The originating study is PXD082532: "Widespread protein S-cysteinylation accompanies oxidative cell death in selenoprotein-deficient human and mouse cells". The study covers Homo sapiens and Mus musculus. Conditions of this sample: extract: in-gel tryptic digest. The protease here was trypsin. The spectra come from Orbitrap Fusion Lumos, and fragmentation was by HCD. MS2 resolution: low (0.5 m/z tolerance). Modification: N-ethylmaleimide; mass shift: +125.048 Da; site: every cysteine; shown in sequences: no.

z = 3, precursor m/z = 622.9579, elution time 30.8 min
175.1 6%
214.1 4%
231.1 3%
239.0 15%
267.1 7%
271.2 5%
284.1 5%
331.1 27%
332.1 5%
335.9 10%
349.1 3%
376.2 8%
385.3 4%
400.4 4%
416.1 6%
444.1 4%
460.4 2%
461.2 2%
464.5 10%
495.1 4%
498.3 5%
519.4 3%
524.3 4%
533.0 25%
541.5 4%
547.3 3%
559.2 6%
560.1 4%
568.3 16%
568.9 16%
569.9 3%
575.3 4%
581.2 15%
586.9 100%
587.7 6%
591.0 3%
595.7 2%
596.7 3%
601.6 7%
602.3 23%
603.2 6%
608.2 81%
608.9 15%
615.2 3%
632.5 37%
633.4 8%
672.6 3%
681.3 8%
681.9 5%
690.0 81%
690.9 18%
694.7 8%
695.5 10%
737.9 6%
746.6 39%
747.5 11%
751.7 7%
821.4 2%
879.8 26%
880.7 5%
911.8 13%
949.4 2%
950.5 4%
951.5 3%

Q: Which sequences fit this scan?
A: CM(+15.99)IDQAHQEERPIR
Posterior probability: 99%

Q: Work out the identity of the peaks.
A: 175.1 y1, 335.9 y5++, 376.2 b2, 385.3 y3, 464.5 y7++, 533.0 y8++, 541.5 y4, 568.3 y9++, 632.5 y10++, 690.0 y11++, 746.6 y12++

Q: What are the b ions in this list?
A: b2.

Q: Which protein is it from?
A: Eukaryotic translation initiation factor 3 subunit K (EIF3K, Q9UBQ5, Homo sapiens), residues 87 to 100 (shared; other genes: 1).